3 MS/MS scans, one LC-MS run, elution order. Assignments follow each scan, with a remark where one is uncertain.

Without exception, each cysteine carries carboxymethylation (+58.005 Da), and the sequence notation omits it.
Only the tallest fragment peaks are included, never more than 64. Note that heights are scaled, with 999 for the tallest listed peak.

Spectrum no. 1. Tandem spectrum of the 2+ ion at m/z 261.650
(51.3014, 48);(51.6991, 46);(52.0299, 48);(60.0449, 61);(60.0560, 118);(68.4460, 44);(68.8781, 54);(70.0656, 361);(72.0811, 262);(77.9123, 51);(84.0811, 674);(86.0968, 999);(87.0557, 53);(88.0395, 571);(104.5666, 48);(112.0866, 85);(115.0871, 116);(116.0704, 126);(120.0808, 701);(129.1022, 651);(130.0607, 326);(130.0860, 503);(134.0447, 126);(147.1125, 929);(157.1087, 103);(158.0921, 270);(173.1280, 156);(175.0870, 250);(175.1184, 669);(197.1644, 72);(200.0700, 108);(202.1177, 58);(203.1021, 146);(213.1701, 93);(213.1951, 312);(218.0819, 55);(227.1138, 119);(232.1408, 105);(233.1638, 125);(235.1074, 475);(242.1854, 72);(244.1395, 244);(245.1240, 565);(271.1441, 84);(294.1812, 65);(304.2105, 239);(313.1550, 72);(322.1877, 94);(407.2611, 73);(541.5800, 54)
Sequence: unknown
Measured neutral mass: 521.285 Da

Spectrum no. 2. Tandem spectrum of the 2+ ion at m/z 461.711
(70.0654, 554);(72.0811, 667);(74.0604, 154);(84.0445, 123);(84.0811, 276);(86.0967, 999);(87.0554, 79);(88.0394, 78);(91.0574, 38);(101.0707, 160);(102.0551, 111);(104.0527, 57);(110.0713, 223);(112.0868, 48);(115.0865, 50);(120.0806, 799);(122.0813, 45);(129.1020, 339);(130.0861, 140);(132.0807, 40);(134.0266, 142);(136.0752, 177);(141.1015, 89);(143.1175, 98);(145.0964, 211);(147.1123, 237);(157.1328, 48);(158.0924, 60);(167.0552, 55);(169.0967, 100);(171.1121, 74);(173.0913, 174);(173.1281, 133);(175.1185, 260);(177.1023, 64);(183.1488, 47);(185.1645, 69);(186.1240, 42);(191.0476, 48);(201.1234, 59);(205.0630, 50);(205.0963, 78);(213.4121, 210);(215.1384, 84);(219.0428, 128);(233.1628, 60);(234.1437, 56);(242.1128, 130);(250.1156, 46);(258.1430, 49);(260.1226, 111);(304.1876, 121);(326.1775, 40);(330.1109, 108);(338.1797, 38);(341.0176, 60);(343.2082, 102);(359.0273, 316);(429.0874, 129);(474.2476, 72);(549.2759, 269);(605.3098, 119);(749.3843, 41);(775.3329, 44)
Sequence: FGDEMPAR (confidence 0.75)
Measured neutral mass: 921.407 Da
Peak identities: 175.1185 [y1 +R], 343.2082 [y3 +PA], 474.2476 [y4 +M], 775.3329 [y7 +GDE], 205.0963 [b2 +FG], 158.0924 [y1-NH3], 326.1775 [y3-NH3], 177.1023 [a2], 70.0654 [imm. P], 84.0445 [imm. E-H2O], 88.0394 [imm. D], 102.0551 [imm. E], 104.0527 [imm. M], 112.0868 [imm. R-NH3], 120.0806 [imm. F]

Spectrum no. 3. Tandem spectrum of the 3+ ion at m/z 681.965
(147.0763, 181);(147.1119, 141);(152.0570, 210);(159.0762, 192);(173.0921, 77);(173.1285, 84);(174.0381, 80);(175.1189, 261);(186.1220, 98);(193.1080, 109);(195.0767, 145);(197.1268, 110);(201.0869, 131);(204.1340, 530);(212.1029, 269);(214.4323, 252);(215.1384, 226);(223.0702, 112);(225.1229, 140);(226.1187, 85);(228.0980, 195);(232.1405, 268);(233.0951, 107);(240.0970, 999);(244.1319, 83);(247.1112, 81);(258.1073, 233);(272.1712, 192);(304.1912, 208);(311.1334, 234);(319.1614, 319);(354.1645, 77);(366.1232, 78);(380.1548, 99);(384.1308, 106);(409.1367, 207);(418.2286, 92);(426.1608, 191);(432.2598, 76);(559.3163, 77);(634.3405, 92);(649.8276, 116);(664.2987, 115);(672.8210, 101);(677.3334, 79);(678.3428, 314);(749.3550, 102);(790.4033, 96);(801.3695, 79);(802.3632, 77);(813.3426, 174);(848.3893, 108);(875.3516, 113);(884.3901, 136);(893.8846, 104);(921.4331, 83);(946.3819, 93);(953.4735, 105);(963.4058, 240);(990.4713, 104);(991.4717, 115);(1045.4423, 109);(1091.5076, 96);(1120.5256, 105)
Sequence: EQADYCVSHM(+15.99)KPYVDGK (confidence 0.90)
PTMs: oxidation on M10 | Chemical formula: C87H130N22O31S2 | Measured neutral mass: 2042.873 Da
Peak identities: 147.1119 [y1 +K], 204.1340 [y2 +G], 319.1614 [y3 +D], 418.2286 [y4 +V], 678.3428 [y6 +PY], 953.4735 [y8 +M(+15.99)K], 893.8846 [y15^2], 258.1073 [b2 +EQ], 186.1220 [y2-H2O], 240.0970 [b2-H2O], 311.1334 [b3-H2O], 426.1608 [b4-H2O]

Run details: Organisms in this study: Callithrix jacchus and Mus musculus. Experimental condition: health: normal; time: adult; extract: postsynaptic density fraction. For digestion, trypsin was used. Peptides were fragmented with HCD and the spectra were recorded on Q Exactive HF-X.